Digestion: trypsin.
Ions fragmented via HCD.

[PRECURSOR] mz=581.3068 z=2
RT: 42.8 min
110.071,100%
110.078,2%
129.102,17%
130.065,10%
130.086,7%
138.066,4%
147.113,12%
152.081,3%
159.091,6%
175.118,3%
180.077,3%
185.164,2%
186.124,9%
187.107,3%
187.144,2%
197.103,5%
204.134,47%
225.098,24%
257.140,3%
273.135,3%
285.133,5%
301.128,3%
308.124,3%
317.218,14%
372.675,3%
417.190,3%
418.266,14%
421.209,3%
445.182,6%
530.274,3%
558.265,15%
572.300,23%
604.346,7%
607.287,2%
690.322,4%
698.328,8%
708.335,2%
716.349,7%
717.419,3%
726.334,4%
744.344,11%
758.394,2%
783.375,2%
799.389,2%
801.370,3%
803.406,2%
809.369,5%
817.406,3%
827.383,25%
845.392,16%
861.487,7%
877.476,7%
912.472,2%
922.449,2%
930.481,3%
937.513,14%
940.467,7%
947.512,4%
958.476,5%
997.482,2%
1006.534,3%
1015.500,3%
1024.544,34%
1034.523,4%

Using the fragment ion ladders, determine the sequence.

A precursor at m/z 581.3068 with charge 2+ means a neutral mass of 1160.599 Da.

The y ladder begins at 19.018 (water plus a proton) and is read from the C-terminus:
y1 147.113: +128.095 = K
y2 204.134: +57.021 = G
y3 317.218: +113.084 = L/I
y4 418.266: +101.048 = T
y5 604.346: +186.080 = W
y? 937.513: +333.167 = tentatively F + W, order unknown
y? 1024.544: +87.031 = S
Last y ion to whole peptide (MH+): 137.06 = H

The b series is read from the N-terminus and starts from a proton (1.007):
b2 225.098: +224.091 = tentatively H + S, order unknown
b4 445.182: +220.084 = tentatively G + Y, order unknown
b5 558.265: +113.083 = L/I
b6 744.344: +186.079 = W
b7 845.392: +101.048 = T
b8 958.476: +113.084 = L/I
b9 1015.500: +57.024 = G
From the end of the b ladder to the whole peptide (MH+, less water): 128.10 = K

These steps get as far as HS[220.084]LWTLGK, leaving the gaps open. Leu and Ile weigh the same, so both are written L.

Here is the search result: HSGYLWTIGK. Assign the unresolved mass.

Gap 220.084 -> GY (220.085)
Calculated mass 1160.598 Da; observed 1160.599 Da.

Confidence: 99%
Peak identities: 110.07 = imm. H; 129.10 = y1-H2O; 130.09 = y1-NH3; 147.11 = y1; 159.09 = imm. W; 186.12 = y2-H2O; 187.11 = y2-NH3; 197.10 = a2; 204.13 = y2; 225.10 = b2; 308.12 = int(SGY); 317.22 = y3; 372.68 = b6²⁺; 417.19 = a4; 418.27 = y4; 421.21 = int(SGYL); 445.18 = b4; 530.27 = a5; 558.27 = b5; 572.30 = precursor-H2O²⁺; 604.35 = y5; 716.35 = a6; 726.33 = b6-H2O; 744.34 = b6; 827.38 = b7-H2O; 845.39 = b7; 930.48 = a8; 937.51 = y8; 940.47 = b8-H2O; 958.48 = b8; 997.48 = b9-H2O; 1006.53 = y9-H2O; 1015.50 = b9; 1024.54 = y9